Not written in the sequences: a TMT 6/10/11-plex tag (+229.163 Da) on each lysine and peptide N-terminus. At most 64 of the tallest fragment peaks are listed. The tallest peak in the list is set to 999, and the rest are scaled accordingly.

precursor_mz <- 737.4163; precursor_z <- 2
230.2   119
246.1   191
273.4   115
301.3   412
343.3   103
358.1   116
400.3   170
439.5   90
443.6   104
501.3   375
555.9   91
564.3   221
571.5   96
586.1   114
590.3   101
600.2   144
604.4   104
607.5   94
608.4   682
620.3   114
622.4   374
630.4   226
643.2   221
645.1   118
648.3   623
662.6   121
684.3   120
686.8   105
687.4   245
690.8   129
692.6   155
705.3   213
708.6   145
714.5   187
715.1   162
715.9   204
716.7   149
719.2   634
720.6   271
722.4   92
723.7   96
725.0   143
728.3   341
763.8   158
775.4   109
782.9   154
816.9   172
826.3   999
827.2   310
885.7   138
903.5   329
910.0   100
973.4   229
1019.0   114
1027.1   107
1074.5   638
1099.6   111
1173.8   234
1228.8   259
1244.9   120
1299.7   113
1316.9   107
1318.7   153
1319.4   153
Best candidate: AVTFPASPVEAR (confident, 99%)
Modifications: only the fixed ones
Share of listed intensity explained: 45%
From protein: Beta-3 adrenergic receptor (Adrb3, P25962)
Protein positions: 370-381
Order not shown by the fragments: P5-S7, P8-V9
Fragment matches: 246.1 y2, 571.5 y5, 826.3 y8, 973.4 y9, 1074.5 y10, 1173.8 y11, 301.3 b1, 400.3 b2, 501.3 b3, 648.3 b4, 903.5 b7, 1099.6 b9, 1228.8 b10, 1299.7 b11, 358.1 y3-NH3, 630.4 b4-H2O, 273.4 a1, 620.3 a4, 728.3 prec-H2O++, 827.2 y8 isotope

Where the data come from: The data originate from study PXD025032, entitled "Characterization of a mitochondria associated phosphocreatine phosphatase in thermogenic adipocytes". Source species: Mus musculus. The peptides result from digestion with trypsin. Run on Orbitrap Fusion Lumos, fragmented with CID. Expect fragment mass errors of up to 0.5 m/z.